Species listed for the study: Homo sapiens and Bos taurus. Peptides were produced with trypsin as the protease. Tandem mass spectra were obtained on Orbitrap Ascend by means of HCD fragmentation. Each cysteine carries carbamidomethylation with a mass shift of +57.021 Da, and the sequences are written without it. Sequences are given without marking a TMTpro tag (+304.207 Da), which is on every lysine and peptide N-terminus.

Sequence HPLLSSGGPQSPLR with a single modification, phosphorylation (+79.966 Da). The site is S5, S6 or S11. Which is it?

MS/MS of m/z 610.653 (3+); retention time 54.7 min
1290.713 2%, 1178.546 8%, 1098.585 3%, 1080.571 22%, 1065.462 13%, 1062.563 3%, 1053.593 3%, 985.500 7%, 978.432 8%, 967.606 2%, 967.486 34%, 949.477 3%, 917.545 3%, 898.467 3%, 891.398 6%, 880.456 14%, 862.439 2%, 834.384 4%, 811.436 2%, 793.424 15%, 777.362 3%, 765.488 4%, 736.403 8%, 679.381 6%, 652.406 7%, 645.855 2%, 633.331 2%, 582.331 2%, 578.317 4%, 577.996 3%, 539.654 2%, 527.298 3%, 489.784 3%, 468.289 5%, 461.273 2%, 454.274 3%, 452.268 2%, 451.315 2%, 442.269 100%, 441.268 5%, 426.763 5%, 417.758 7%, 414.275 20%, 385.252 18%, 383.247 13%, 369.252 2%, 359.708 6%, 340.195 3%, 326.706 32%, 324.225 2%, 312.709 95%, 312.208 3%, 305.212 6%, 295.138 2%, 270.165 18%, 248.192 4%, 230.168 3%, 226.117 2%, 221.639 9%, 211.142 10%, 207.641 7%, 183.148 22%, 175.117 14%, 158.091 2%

S11, not S6, is consistent with y6 at 777.362, y7 at 834.384 and y8 at 891.398. For b5 2+ at 426.763, y8 at 891.398 and y9 at 978.432, S11 gives a match and placement on S5 gives none. The modification is assigned to S11: HPLLSSGGPQS[Phospho]PLR.

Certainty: 0.99
Identified fragments: 158.091 y1-NH3, 175.117 y1, 183.148 internal-PL-CO, 211.142 internal-PL, 221.639 b1 2+, 226.117 internal-PQ, 270.165 b2 2+, 305.212 intact tag, 324.225 internal-PLL, 326.706 b3 2+, 340.195 y6-H3PO4 2+, 383.247 b4 2+, 385.252 y3, 414.275 a1, 417.758 b5-H2O 2+, 426.763 b5 2+, 442.269 b1, 454.274 y4-H3PO4, 461.273 b6-H2O 2+, 489.784 b7-H2O 2+, 527.298 b8 2+, 577.996 precursor-H3PO4 3+, 582.331 y5-H3PO4, 645.855 y13-H3PO4 2+, 652.406 b3, 679.381 y6-H3PO4, 736.403 y7-H3PO4, 765.488 b4, 777.362 y6, 793.424 y8-H3PO4, 834.384 y7, 880.456 y9-H3PO4, 891.398 y8, 967.486 y10-H3PO4, 978.432 y9, 1053.593 b8, 1065.462 y10, 1080.571 y11-H3PO4, 1178.546 y11, 1290.713 y13-H3PO4